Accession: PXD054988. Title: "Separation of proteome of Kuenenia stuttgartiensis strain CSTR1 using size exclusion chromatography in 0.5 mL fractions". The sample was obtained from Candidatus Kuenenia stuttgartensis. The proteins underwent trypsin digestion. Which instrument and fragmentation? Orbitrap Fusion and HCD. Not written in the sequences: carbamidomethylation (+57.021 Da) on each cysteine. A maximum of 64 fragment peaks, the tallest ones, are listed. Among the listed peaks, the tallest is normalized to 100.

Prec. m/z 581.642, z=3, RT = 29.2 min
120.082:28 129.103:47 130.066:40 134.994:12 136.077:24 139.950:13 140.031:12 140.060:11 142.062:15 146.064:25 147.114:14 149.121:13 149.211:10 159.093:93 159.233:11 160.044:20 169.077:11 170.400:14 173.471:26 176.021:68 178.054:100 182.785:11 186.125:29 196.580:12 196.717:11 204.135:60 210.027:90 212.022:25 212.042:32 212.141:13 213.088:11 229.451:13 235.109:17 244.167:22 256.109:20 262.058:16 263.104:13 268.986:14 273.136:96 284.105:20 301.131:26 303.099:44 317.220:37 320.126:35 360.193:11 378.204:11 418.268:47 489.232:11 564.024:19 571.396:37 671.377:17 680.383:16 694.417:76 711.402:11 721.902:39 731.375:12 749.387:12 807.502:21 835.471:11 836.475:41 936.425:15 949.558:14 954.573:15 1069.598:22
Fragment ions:
120.082 → Imm-F
129.103 → y1-18
136.077 → Imm-Y
147.114 → y1
159.093 → Imm-W
186.125 → y2-18
204.135 → y2
273.136 → a2
284.105 → b2-17
301.131 → b2
317.220 → y3
360.193 → int LYT-18
378.204 → int LYT
418.268 → y4
671.377 → y12^2
694.417 → y6
721.902 → y13^2
807.502 → y7
936.425 → b8
954.573 → y8
1069.598 → y9
Candidate peptides: {"NWTSGKDFILYTIGK": "99%"}
Calculated mass: 1741.9039 Da
Backbone bonds with an ion: 10 of 14
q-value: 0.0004